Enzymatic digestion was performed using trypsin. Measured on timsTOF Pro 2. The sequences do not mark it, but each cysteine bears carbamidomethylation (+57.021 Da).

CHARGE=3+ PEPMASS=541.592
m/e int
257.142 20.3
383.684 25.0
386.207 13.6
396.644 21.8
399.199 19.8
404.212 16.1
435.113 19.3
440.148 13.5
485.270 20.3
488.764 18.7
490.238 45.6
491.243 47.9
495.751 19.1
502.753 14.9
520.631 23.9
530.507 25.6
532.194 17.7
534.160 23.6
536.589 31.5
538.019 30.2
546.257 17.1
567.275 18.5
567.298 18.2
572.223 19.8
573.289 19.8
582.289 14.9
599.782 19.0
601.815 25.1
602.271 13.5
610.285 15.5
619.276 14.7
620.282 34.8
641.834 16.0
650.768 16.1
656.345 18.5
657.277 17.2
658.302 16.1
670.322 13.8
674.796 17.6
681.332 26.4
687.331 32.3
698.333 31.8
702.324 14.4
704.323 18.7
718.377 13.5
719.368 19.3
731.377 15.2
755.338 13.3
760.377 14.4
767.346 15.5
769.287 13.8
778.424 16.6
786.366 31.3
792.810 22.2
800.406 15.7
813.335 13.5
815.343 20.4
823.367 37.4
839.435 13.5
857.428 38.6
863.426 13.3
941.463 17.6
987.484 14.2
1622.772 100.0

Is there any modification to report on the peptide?
No, none to report.

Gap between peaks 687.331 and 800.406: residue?
Gap of 113.075 observed, consistent with residue mass 113.084 for leucine or isoleucine (L/I).

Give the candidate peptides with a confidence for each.
VQKEDSIGFESGGNR (0.90)

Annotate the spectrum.
383.684  y7++
485.270  b4
490.238  y5
502.753  b9++
567.275  b10++
582.289  b5-H2O
602.271  b11-NH3++
619.276  y6
687.331  b6
698.333  y13++
800.406  b7
823.367  y8
839.435  b8-H2O
857.428  b8
987.484  b9-NH3
1622.772  parent

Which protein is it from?
4-alpha-glucanotransferase DPE2 (DPE2, Q8RXD9), residues 228 to 242; it is shared, with other genes numbering 4.

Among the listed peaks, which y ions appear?
y5, y6, y7, y8 and y13.